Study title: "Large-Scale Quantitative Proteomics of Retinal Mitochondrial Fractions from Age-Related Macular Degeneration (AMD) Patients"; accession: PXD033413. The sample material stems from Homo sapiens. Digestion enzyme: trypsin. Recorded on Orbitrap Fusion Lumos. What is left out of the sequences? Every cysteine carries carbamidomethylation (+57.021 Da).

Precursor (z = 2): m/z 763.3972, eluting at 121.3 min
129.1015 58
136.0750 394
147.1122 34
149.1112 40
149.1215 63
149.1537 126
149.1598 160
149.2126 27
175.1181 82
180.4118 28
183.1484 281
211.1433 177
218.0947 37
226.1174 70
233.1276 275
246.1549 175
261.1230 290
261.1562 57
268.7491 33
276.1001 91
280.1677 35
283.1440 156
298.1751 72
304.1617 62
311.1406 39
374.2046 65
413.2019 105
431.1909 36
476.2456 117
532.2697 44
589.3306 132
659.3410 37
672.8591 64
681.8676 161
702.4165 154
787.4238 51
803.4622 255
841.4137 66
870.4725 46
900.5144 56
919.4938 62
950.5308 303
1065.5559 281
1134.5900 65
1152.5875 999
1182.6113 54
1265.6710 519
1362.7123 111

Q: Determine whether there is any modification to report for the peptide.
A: No modifications to list.

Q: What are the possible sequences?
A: YPLSDFTLLTEAR (high, 99%)

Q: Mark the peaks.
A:
- y10, 1152.5875
- y11, 1265.6710
- immonium Y, 136.0750
- y8, 950.5308
- b2, 261.1230
- y9, 1065.5559
- int. PL-28, 183.1484
- a2, 233.1276
- y7, 803.4622
- int. PL, 211.1433
- y2, 246.1549
- y12^2, 681.8676
- y6, 702.4165
- y5, 589.3306
- y4, 476.2456
- y12, 1362.7123
- int. PLSD, 413.2019
- y1, 175.1181
- int. PLS, 298.1751
- b3, 374.2046
- y10-18, 1134.5900
- y12-18^2, 672.8591
- int. PLS-18, 280.1677

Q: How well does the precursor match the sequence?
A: Using the theoretical m/z of 763.3985, one obtains an error of -1.7 ppm.

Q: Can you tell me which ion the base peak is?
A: The peak at m/z 1152.5875 comes from y10, that is, the last 10 residues (SDFTLLTEAR), charge 1+.